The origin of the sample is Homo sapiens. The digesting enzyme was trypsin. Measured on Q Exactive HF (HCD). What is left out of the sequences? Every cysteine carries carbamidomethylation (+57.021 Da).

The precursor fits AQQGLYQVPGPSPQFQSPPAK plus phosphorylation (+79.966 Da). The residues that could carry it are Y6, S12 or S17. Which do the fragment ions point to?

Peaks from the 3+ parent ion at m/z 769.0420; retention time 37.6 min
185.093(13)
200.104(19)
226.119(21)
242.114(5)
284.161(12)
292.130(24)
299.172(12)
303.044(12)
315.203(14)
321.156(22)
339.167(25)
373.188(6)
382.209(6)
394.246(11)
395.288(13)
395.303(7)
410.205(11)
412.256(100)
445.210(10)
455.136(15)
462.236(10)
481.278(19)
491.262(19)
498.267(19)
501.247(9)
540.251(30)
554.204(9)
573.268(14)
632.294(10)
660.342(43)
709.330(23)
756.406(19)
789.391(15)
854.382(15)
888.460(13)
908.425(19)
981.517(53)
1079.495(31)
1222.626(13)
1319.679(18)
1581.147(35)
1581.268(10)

The signal assigned to y9++ at 540.251, y7 at 854.382 and y9 at 1079.495 is compatible with S17 and not with S12. ion(s): y9++ at 540.251, y13++ at 709.330 and y9 at 1079.495 | fits: S17 | does not fit: Y6. The peptide is AQQGLYQVPGPSPQFQS(ph)PPAK, with the modification on S17.

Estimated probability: 0.99
Fragment matches:
185.093	PS internal
200.104	b2
226.119	PQ internal
242.114	GPS internal
292.130	YQ internal
299.172	QGL internal
315.203	y3
339.167	PGPS internal
373.188	PQF internal
382.209	QVPG internal
394.246	y4-H2O
410.205	PSPQ internal
412.256	y4
462.236	QGLY internal
481.278	y5-H3PO4
491.262	y9-H3PO4++
498.267	b5
501.247	PQFQ internal
540.251	y9++
632.294	y11++
660.342	y13-H3PO4++
709.330	y13++
756.406	y7-H3PO4
789.391	b7
854.382	y7
888.460	b8
981.517	y9-H3PO4
1079.495	y9
1222.626	y12-H3PO4
1319.679	y13-H3PO4